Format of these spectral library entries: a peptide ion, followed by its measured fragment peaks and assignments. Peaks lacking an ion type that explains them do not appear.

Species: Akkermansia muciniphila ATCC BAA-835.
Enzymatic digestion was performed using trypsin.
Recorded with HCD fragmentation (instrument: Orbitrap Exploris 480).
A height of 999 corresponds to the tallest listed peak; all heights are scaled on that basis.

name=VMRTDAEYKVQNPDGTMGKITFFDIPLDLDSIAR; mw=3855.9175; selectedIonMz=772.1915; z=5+
1118.051 80 b(20)^2
1061.511 113 b(19)^2
999.549 746 y(9)
966.437 116 b(8)
953.474 116 b(25)^3
915.780 639 b(24)^3
902.495 331 y(8)
824.402 123 b(14)^2
803.374 98 b(7)
789.411 680 y(7)
718.356 166 b(12)^2
674.385 256 y(6)
661.333 121 b(11)^2
603.294 58 b(5)
597.301 83 b(10)^2
561.300 317 y(5)
500.278 999 y(9)^2
446.273 208 y(4)
326.172 252 int(DIP)
249.124 80 int(TF)
228.134 59 int(VQ)
221.128 60 int(TF-CO)
211.144 126 int(IP)
183.149 253 int(IP-CO)
175.119 112 y(1)
136.076 167 Y immonium
120.081 353 F immonium
//
Confidence: secure, 99%

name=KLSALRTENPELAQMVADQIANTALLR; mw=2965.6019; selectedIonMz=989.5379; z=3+
1416.770 276 y(13) M+1
1415.774 201 y(13)
1284.707 622 y(12)
1283.660 253 b(24)^2
1185.661 999 y(11)
1114.620 564 y(10)
1013.568 273 b(9)
999.581 346 y(9)
891.982 546 b(16)^2 M+1
891.485 419 b(16)^2
871.541 393 y(8)
842.450 707 b(15)^2 M+1
841.948 532 b(15)^2
776.930 994 b(14)^2 M+1
776.430 792 b(14)^2
758.453 835 y(7)
712.900 481 b(13)^2 M+1
712.403 456 b(13)^2
699.369 369 y(13)-H2O^2
687.413 312 y(6)
677.380 372 b(12)^2 M+1
676.883 353 b(12)^2
620.338 342 b(11)^2
175.119 311 y(1)
101.071 275 Q immonium
//
Confidence: probable, 90%